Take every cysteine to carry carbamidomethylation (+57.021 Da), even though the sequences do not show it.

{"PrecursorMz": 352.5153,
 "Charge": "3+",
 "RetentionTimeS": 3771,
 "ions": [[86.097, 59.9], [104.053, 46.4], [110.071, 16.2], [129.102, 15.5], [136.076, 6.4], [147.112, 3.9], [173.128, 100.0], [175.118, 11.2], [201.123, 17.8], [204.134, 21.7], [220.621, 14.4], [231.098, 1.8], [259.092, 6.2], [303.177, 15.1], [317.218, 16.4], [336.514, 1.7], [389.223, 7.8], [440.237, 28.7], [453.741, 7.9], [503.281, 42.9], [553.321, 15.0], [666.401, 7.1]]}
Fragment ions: 86.097 imm(L/I), 104.053 imm(M), 110.071 imm(H), 175.118 y1, 220.621 y3^2+, 231.098 int(EE-28), 259.092 int(EE), 303.177 y2, 389.223 y6-18^2+, 440.237 y3, 453.741 y7-18^2+, 553.321 y4, 666.401 y5
Peptide call: MEELLHQR - very high
Modifications: none
Formula: C44H74N14O14S
Intensity explained: 51%
Source protein: Chaperone protein ClpB (clpB, Q88Q71)
Protein positions: 562-569
Neutral mass: 1054.524 Da

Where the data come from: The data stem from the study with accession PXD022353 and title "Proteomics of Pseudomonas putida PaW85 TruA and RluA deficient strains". Sampled organism(s): Pseudomonas putida KT2440. Sample conditions: strain: PaW85 (KT2440 isogenic); material: whole cells; genotype: rluA deletion; medium: M9 glucose + casamino acids; time: mid-log phase. Proteolysis: trypsin. Recorded on LTQ Orbitrap XL.